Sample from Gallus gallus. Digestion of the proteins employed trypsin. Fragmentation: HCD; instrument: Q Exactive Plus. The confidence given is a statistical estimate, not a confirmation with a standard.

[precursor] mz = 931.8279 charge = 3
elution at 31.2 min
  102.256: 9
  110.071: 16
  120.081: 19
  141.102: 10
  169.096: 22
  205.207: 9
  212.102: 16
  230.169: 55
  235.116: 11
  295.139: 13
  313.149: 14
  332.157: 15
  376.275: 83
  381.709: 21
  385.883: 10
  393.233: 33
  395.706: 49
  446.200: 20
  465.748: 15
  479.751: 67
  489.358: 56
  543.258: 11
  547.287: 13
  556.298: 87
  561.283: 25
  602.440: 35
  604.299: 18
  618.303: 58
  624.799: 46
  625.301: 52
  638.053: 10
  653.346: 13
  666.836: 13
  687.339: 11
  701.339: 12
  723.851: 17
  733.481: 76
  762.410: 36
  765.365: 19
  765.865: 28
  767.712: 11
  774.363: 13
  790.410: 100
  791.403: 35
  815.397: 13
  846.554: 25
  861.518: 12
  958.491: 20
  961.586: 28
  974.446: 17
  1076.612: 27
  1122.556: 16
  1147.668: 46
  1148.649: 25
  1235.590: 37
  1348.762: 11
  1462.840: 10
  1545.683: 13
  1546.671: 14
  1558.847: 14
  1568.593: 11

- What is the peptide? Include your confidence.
  [+229.1629]-YYPHPAYNPNTVAN[+0.9840]DIMLLK[+229.1629]
Confidence in the match: 0.99

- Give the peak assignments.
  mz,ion
790.410,b(4)
556.298,b(2)
376.275,y(1)
733.481,y(4)
479.751,b(6)²⁺
618.303,b(8)²⁺
489.358,y(2)
230.169,intact tag
395.706,b(4)²⁺
1147.668,y(8)
1235.590,b(8)
762.410,a(4)
602.440,y(3)
393.233,b(1)
961.586,y(6)
765.865,b(11)-NH3²⁺
1076.612,y(7)
561.283,b(7)²⁺
846.554,y(5)
169.096,PA internal
446.200,PAYN internal
958.491,b(6)
765.365,b(11)-H2O²⁺
723.851,b(10)²⁺
974.446,b(15)²⁺
212.102,NP internal
110.071,imm. H
332.157,PAY internal
1558.847,y(12)
313.149,PNT internal
295.139,PNT-H2O internal
653.346,b(3)
774.363,b(11)²⁺
666.836,b(9)²⁺
815.397,b(12)-NH3²⁺
543.258,PAYNP internal
235.116,PH internal
141.102,PA-CO internal

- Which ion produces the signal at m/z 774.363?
  That's b(11)²⁺ at m/z 774.363, in other words the first 11 residues (YYPHPAYNPNT), charge 2+.

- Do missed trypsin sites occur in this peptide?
  None.

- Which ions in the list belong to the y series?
  y1, y2, y3, y4, y5, y6, y7, y8 and y12.